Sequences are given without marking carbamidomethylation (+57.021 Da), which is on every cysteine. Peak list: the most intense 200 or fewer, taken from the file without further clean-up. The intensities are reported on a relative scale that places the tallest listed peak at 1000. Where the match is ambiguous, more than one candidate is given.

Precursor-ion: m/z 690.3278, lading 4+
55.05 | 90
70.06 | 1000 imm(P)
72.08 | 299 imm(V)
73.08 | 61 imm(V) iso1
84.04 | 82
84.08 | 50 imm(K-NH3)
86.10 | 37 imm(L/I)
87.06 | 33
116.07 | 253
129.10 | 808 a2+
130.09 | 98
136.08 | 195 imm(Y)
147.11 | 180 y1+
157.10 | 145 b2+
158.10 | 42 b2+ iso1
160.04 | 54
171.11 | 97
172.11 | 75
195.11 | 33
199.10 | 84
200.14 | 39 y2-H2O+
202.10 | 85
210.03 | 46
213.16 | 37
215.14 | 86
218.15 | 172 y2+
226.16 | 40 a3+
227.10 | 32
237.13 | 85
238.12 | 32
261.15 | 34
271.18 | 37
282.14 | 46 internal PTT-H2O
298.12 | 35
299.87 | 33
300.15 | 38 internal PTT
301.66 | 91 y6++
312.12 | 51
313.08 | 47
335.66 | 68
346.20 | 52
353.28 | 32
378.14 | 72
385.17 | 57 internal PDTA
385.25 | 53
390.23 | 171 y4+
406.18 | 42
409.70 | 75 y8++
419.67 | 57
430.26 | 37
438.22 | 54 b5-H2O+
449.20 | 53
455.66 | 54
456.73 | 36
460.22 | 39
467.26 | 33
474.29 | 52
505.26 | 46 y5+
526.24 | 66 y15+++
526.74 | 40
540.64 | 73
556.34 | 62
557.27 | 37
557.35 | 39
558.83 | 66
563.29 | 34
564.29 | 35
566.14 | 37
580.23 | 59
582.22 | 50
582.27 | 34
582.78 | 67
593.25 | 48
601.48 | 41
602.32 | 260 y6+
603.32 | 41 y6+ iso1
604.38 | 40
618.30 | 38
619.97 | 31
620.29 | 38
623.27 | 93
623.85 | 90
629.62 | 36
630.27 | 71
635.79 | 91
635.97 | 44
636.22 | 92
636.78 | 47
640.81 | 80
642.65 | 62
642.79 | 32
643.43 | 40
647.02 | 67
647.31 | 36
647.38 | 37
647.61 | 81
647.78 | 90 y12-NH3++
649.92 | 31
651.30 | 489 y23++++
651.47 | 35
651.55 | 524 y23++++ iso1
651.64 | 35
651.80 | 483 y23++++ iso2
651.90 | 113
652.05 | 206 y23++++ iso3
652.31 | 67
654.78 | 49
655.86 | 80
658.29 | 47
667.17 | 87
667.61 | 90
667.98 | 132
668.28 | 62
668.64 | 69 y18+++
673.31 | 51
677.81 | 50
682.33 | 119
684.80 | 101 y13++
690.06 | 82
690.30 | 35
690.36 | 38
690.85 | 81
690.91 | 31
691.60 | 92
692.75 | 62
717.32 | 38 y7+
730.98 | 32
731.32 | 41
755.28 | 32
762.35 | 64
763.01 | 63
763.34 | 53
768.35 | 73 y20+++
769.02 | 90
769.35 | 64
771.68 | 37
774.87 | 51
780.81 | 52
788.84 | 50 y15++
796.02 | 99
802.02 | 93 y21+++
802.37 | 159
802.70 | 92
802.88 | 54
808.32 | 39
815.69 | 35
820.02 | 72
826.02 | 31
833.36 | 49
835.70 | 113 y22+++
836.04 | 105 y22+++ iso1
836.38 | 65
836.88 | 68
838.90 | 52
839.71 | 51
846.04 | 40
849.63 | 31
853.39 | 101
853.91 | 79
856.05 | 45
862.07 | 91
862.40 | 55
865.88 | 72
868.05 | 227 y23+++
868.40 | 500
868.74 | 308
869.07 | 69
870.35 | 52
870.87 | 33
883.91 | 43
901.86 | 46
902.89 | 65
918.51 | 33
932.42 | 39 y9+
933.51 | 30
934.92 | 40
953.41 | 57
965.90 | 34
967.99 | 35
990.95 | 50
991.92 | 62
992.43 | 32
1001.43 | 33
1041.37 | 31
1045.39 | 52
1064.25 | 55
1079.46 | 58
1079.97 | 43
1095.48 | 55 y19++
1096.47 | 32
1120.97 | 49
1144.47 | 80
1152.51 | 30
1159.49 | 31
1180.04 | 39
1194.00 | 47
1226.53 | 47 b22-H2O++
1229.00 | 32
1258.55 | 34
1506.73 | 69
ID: GVPTTLWTYYHAGILDNTDPDTAAK with a potassium ion in place of a proton (+37.956 Da) (unlocalised)
Match probability: 90%
From protein: Respiratory nitrate reductase subunit alpha (narG, I3R9M9) | Position in protein: 548-572 | Species: Haloferax mediterranei | Observed mass: 2757.282 Da

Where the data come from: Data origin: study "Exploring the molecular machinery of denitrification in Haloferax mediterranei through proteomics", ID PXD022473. Taxon: Haloferax mediterranei ATCC 33500. Conditions of this sample: strain: R-4 (ATCC 33500); material: membrane fraction (detergent micelles); genotype: wild type; treatment: anaerobic with 50 mM nitrate (denitrifying); time: 6 days anaerobic incubation; medium: 20% salt water with 0.5% yeast extract; extract: Triton X-100 solubilised membrane proteins; method: reversed-phase peptide LC, positive ESI QTOF, Auto MS/MS. Protease: trypsin. Precursor fragmentation: CID.